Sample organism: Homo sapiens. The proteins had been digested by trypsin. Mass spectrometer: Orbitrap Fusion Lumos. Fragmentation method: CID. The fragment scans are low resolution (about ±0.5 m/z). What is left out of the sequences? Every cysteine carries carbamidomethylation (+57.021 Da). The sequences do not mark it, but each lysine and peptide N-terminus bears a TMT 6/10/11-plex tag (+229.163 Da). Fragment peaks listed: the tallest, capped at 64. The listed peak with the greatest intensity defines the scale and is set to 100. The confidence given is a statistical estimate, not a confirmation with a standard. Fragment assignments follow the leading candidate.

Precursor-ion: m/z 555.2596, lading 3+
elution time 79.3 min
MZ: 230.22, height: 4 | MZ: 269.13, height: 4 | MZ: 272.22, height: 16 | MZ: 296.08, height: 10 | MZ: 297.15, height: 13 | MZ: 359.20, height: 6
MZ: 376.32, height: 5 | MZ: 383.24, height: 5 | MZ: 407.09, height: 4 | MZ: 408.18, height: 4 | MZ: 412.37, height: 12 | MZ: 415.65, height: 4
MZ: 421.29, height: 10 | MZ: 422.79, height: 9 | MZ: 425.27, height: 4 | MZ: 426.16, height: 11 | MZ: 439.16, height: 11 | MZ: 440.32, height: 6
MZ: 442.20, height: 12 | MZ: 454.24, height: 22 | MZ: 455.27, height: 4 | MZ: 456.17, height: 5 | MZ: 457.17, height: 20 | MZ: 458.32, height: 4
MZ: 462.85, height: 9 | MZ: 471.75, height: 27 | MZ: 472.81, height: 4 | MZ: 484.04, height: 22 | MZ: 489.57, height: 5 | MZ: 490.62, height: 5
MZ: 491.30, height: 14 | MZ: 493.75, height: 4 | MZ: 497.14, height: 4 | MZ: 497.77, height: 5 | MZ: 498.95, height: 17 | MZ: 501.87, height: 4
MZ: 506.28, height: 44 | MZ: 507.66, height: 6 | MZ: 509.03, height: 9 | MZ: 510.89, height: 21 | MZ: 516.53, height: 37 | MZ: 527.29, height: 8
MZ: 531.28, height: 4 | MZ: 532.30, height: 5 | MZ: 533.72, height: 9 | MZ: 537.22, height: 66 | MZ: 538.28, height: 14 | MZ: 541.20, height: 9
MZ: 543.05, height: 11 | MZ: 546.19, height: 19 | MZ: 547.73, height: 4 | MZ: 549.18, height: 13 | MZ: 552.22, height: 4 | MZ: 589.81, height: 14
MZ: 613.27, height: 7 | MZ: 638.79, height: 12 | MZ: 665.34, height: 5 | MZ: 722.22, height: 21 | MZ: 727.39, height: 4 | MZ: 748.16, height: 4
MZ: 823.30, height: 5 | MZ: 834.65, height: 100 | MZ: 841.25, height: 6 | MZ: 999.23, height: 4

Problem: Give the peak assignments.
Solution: 272.22 = y2, 412.37 = y7(2+), 421.29 = b5(2+) or y3-18, 422.79 = b6-98(2+), 439.16 = y3, 454.24 = y4-98, 455.27 = y4-98 isotope, 462.85 = b6-18(2+), 471.75 = b6(2+), 491.30 = b7-18(2+), 506.28 = b2, 552.22 = y4, 613.27 = b9(2+), 665.34 = y5, 722.22 = y6, 841.25 = b5

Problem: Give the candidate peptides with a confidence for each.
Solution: FES[Phospho]PATGILS[Phospho]PR - very high, 98%

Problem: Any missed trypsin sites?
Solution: There are none.

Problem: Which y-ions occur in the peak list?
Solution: y2, y3, y4, y5, y6 and y7.